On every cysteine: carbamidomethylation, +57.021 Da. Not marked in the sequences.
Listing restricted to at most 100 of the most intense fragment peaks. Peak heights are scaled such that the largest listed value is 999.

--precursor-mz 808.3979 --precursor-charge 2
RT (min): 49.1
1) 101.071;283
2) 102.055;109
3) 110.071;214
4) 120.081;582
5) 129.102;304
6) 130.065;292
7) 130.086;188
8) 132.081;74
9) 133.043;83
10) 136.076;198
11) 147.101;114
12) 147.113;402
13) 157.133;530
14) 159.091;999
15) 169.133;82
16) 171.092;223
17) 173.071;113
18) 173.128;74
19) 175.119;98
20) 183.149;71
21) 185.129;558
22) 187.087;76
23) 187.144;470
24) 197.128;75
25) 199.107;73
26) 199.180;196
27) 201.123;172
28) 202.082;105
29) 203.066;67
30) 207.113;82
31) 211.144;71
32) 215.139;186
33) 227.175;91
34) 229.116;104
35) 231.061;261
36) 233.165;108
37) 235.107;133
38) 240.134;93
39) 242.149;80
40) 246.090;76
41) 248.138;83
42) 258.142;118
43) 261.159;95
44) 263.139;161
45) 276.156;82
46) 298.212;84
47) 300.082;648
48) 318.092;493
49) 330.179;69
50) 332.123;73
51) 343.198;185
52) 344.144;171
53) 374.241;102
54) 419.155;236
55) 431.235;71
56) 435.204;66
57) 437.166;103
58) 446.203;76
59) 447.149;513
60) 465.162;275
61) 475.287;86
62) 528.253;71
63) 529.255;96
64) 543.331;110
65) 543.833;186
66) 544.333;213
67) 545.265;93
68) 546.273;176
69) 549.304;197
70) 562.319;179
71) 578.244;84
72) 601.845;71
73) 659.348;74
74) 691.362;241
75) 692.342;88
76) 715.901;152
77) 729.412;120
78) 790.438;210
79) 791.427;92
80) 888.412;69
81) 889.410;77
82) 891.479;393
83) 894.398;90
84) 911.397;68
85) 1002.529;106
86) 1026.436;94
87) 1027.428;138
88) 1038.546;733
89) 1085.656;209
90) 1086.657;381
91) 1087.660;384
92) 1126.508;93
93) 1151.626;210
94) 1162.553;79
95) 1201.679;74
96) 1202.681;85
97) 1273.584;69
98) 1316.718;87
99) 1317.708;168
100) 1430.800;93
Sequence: DDSFIFTVESTGAVK, very high, 99%
Chemical formula: C72H110N16O26; Explained intensity: 34%; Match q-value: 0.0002; Neutral mass: 1614.781 Da
Interpreted peaks: {"102.055": "imm E", "120.081": "imm F", "129.102": "y1-H2O", "130.086": "y1-NH3", "147.113": "y1", "203.066": "a2", "231.061": "b2", "300.082": "b3-H2O", "318.092": "b3", "374.241": "y4", "437.166": "a4", "447.149": "b4-H2O", "465.162": "b4", "475.287": "y5", "562.319": "y6", "578.244": "b5", "691.362": "y7", "790.438": "y8", "891.479": "y9", "1038.546": "y10", "1151.626": "y11"}

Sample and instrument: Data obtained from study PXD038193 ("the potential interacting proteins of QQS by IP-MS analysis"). Source organism: Arabidopsis thaliana. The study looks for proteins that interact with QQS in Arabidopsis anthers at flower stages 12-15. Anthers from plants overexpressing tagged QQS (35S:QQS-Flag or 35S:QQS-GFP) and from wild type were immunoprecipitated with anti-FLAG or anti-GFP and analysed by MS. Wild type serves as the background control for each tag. Sample conditions: material: anthers; time: flower stage 12-15; genotype: wild type; extract: anti-FLAG immunoprecipitation. The digesting enzyme was trypsin. Instrument = LTQ; fragmentation = HCD.